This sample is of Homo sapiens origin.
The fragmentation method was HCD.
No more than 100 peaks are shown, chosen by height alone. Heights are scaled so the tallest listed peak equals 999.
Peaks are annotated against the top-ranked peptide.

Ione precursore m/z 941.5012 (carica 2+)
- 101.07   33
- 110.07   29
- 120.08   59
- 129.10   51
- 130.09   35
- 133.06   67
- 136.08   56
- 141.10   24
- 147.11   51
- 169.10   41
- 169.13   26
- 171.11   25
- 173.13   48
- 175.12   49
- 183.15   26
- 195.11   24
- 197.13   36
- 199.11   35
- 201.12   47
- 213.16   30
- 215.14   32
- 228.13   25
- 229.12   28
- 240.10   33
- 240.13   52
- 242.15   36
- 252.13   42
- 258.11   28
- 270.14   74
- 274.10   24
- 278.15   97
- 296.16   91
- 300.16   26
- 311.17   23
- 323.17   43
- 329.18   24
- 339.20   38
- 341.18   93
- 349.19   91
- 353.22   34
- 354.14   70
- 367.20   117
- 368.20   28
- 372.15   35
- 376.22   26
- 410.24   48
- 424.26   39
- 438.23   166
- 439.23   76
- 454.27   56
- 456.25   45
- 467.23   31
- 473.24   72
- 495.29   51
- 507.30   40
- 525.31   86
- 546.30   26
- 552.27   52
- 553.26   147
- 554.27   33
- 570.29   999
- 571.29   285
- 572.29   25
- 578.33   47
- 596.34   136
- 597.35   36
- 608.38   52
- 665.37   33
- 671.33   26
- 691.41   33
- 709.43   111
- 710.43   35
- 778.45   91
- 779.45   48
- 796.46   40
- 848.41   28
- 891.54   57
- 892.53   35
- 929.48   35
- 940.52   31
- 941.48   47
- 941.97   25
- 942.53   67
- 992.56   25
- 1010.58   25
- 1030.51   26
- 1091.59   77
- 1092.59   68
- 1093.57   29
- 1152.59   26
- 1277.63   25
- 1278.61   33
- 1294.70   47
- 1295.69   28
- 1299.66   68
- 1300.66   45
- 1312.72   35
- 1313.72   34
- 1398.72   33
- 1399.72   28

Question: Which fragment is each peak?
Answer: 133.06 (y1), 141.10 (internal-PA-CO), 169.10 (internal-PA), 171.11 (a2), 173.13 (internal-LS-CO), 195.11 (internal-PP), 197.13 (internal-LT-H2O), 199.11 (b2), 201.12 (internal-LS), 215.14 (internal-LT), 240.13 (internal-PAA), 242.15 (a3), 252.13 (b3-H2O), 258.11 (y3-NH3), 270.14 (b3), 278.15 (internal-TPP-H2O), 296.16 (internal-TPP), 323.17 (b4-H2O), 341.18 (b4), 353.22 (internal-PAAL), 367.20 (internal-PPTA), 368.20 (internal-PPTA iso1), 424.26 (internal-PAALA), 438.23 (internal-PPTAA), 454.27 (b5), 473.24 (y5), 495.29 (internal-PAALAA), 507.30 (b6-H2O), 525.31 (b6), 552.27 (y6-H2O), 553.26 (y6-NH3), 554.27 (y6-NH3 iso1), 570.29 (y6), 571.29 (y6 iso1), 572.29 (y6 iso2), 578.33 (b7-H2O), 596.34 (b7), 597.35 (b7 iso1), 671.33 (y7), 691.41 (b8-H2O), 709.43 (b8), 710.43 (b8 iso1), 778.45 (b9-H2O), 779.45 (b9-H2O iso1), 796.46 (b9), 891.54 (b10-H2O), 1010.58 (b11), 1294.70 (b15-H2O)

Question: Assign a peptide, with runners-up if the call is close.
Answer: TPAALAALSLTGSGTPPTAAN - very high, 99%